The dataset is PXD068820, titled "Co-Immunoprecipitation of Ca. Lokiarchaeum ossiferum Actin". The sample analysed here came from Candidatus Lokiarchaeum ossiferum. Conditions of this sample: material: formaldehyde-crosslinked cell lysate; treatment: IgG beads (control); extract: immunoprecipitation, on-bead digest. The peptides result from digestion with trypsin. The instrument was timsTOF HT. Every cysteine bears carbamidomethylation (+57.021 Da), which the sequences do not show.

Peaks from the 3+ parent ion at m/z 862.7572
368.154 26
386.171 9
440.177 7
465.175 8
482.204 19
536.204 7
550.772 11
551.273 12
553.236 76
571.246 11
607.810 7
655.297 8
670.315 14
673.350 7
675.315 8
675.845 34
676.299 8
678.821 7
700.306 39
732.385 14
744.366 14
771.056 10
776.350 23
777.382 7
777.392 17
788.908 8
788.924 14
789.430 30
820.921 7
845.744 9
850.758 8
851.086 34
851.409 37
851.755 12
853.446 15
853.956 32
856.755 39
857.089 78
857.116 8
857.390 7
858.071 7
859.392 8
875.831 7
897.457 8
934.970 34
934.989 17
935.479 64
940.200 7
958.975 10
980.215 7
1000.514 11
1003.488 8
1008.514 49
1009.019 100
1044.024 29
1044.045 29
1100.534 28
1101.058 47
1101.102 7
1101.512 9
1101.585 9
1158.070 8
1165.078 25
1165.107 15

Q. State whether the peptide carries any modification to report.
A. No, none.

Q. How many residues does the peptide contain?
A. 21 residues in total.

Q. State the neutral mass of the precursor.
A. (m/z − 1.00728) × 3 = 2585.250 Da.

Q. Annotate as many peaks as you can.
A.
mz,ion
675.32,y5
776.35,y6
1003.49,y8
1100.53,y9
550.77,y9++
675.85,y11++
732.39,y12++
788.92,y13++
853.45,y14++
934.97,y15++
1008.51,y16++
1044.02,y17++
1101.06,y18++
1165.08,y19++
386.17,b3
571.25,b5
368.15,b3-H2O
482.20,b4-H2O
553.24,b5-H2O
700.31,b6-H2O
678.82,b11-NH3++
897.46,b15-NH3++
856.76,precursor-H2O+++
857.09,precursor-NH3+++
551.27,y9++ M+1
935.48,y15++ M+1
1009.02,y16++ M+1

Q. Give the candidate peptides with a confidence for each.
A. EQQNAFYEILHLPNLTEEQRN (firm, 99%)